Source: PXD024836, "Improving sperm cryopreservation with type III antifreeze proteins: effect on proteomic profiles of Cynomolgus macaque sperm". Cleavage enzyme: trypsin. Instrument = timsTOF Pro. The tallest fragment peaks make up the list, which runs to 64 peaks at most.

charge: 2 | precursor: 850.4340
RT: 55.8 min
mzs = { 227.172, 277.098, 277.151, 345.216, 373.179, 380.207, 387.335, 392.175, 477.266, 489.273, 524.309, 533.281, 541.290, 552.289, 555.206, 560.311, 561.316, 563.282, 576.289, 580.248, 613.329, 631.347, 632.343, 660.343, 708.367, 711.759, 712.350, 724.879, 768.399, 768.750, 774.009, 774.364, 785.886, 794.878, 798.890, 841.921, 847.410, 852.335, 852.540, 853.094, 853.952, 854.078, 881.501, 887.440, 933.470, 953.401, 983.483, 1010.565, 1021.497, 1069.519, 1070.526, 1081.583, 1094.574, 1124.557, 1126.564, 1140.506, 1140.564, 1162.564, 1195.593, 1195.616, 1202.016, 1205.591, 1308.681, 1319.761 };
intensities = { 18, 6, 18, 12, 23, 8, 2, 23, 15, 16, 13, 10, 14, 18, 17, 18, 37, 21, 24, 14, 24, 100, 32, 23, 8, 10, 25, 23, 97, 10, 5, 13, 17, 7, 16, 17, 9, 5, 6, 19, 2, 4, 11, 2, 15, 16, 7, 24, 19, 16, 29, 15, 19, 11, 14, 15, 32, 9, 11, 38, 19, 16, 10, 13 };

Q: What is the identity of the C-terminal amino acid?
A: R = arginine.

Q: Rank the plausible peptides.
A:
1. LYDLADQLHAAVGASR, probability 0.99

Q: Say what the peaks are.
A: 489.273 -> y5+, 560.311 -> y6+, 631.347 -> y7+, 768.399 -> y8+, 881.501 -> y9+, 1124.557 -> y11+, 1195.616 -> y12+, 1308.681 -> y13+, 712.350 -> y14++, 277.151 -> b2+, 392.175 -> b3+, 576.289 -> b5+, 1069.519 -> b9+, 1140.564 -> b10+, 373.179 -> y4-NH3+, 613.329 -> y7-H2O+, 841.921 -> precursor-NH3++

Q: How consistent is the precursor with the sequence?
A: The m/z calculates to 850.4417, so the error is -9.1 ppm.

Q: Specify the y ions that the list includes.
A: y5, y6, y7, y8, y9, y11, y12, y13 and y14.